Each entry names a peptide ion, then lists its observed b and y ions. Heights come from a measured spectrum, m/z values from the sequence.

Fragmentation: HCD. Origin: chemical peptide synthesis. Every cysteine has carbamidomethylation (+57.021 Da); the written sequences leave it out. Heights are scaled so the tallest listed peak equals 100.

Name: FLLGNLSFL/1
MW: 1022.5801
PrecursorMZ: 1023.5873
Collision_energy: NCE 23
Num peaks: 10
261.160 6 b2
366.202 6 y3
374.244 8 b3
545.308 48 b5
593.329 10 y5
650.351 31 y6
658.392 100 b6
745.424 74 b7
763.435 76 y7
892.493 97 b8

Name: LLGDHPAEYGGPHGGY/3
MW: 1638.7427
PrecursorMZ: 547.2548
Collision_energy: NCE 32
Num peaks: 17
182.081 9 y1
227.175 30 b2
296.124 3 y3
433.183 13 y4
530.236 15 y5
536.283 6 b5
552.741 18 y11++
587.257 13 y6
621.270 23 y12++
644.279 36 y7
707.295 100 y14++
763.837 78 y15++
807.342 26 y8
833.415 11 b8
936.385 11 y9
1007.422 15 y10
1104.474 98 y11

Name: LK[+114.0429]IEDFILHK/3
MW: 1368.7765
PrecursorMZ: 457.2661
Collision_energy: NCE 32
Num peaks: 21
147.113 17 y1
199.132 4 y3++
255.674 8 y4++
284.172 72 y2
329.208 27 y5++
356.229 32 b2
357.195 6 b5++
386.721 4 y6++
397.256 100 y3
469.313 19 b3
507.785 12 y8++
510.340 58 y4
598.356 7 b4
628.854 12 y9++
657.408 28 y5
713.383 34 b5
772.435 32 y6
860.451 26 b6
901.478 31 y7
973.535 5 b7
1014.562 16 y8

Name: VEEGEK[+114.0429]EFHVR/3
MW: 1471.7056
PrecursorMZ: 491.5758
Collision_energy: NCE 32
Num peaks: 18
175.119 43 y1
206.127 4 y3++
229.118 56 b2
274.187 43 y2
279.661 4 y4++
344.182 2 y5++
358.161 3 b3
411.246 66 y3
465.251 38 y6++
529.773 21 y7++
558.315 100 y4
622.805 40 y9++
649.804 15 b10++
687.357 94 y5
929.495 24 y6
1058.538 5 y7
1115.559 13 y8
1199.533 2 b9

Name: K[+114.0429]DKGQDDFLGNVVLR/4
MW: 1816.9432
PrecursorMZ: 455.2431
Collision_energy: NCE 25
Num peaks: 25
175.119 10 y1
194.139 4 y3++
243.674 4 y4++
288.203 68 y2
300.695 2 y5++
358.172 3 b2
387.271 100 y3
393.691 2 b6++
406.863 2 b10+++
451.204 24 b7++
486.267 1 b3
486.340 24 y4
524.738 61 b8++
543.289 1 b4
581.280 31 b9++
600.383 13 y5
609.791 32 b10++
657.404 20 y6
666.813 32 b11++
671.347 3 b5
716.347 7 b12++
786.374 2 b6
901.401 10 b7
1048.469 10 b8
1218.575 1 b10

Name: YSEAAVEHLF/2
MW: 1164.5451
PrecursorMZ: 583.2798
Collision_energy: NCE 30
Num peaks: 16
166.086 11 y1
251.103 98 b2
279.170 11 y2
322.674 6 y5++
380.145 27 b3
416.229 68 y3
444.198 8 b8++
451.182 23 b4
522.219 10 b5
545.272 61 y4
644.340 65 y5
715.377 84 y6
786.414 100 y7
887.389 11 b8
915.457 85 y8
1002.489 89 y9

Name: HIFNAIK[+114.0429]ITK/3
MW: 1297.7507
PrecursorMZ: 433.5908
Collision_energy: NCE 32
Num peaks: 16
147.113 20 y1
248.160 44 y2
251.150 51 b2
256.634 4 b4++
292.153 2 b5++
358.737 3 y5++
361.245 27 y3
398.219 25 b3
469.764 1 b7++
512.262 60 b4
583.299 98 b5
603.382 100 y4
696.383 13 b6
716.466 13 y5
787.504 3 y6
938.521 1 b7

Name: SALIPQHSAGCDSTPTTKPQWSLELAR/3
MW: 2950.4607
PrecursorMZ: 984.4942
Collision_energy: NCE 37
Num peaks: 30
159.076 21 b2
175.119 10 y1
246.156 3 y2
272.160 68 b3
359.240 9 y3
385.245 4 b4
488.283 4 y4
550.298 5 y9++
601.367 5 y5
614.346 3 y10++
688.399 13 y6
747.415 1 b7
763.920 7 y13++
834.447 1 b8
857.960 1 y15++
874.478 15 y7
1002.537 7 y8
1023.999 2 y18++
1059.518 2 y19++
1099.589 100 y9
1103.034 4 y20++
1171.563 4 y21++
1227.684 9 y10
1284.119 6 y23++
1328.732 5 y11
1425.643 1 b14
1429.780 3 y12
1526.833 18 y13
1627.880 2 y14
1714.912 4 y15

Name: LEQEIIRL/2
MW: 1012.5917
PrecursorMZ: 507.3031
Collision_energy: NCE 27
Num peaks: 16
132.102 2 y1
243.134 52 b2
257.689 3 y4++
288.203 31 y2
371.193 13 b3
386.240 15 y6++
401.287 34 y3
441.756 4 b7++
450.761 3 y7++
500.235 8 b4
514.371 31 y4
613.319 3 b5
643.414 48 y5
771.472 100 y6
882.504 6 b7
900.515 23 y7

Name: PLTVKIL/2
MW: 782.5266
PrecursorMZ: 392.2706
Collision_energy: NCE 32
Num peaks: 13
132.102 41 y1
211.144 82 b2
245.186 33 y2
270.181 11 b5++
312.192 98 b3
326.723 18 b6++
373.281 100 y3
411.260 31 b4
472.349 15 y4
539.355 25 b5
573.397 30 y5
652.439 6 b6
686.481 19 y6

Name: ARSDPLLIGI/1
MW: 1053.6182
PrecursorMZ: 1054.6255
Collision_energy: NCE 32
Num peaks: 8
228.146 2 b2
315.178 2 b3
430.204 100 b4
625.428 2 y6
640.341 2 b6
753.425 3 b7
866.509 3 b8
923.531 2 b9

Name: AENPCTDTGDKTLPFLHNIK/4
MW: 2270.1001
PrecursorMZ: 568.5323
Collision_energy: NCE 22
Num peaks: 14
201.087 33 b2
315.130 18 b3
434.756 7 y7++
495.280 6 y13+++
511.299 2 y4
567.305 1 y15+++
620.649 4 y16+++
624.383 1 y5
653.000 100 y17+++
691.014 64 y18+++
742.417 2 y13++
850.454 2 y15++
868.504 7 y7
930.470 1 y16++

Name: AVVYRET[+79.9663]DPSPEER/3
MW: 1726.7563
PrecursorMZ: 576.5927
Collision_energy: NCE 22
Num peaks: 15
171.113 18 b2
265.632 3 y4++
270.181 5 b3
357.674 7 y6++
507.718 1 b8++
530.257 10 y4
599.761 2 b10++
617.289 2 y5
648.267 3 y10++
714.342 8 y6
729.798 31 y11++
779.333 100 y12++
828.867 2 y13++
829.369 3 y7
1014.429 4 b8

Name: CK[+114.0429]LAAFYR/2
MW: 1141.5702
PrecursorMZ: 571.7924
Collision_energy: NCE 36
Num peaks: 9
175.119 17 y1
338.182 6 y2
403.176 8 b2
485.251 14 y3
516.260 7 b3
556.288 26 y4
627.325 64 y5
740.409 100 y6
982.547 8 y7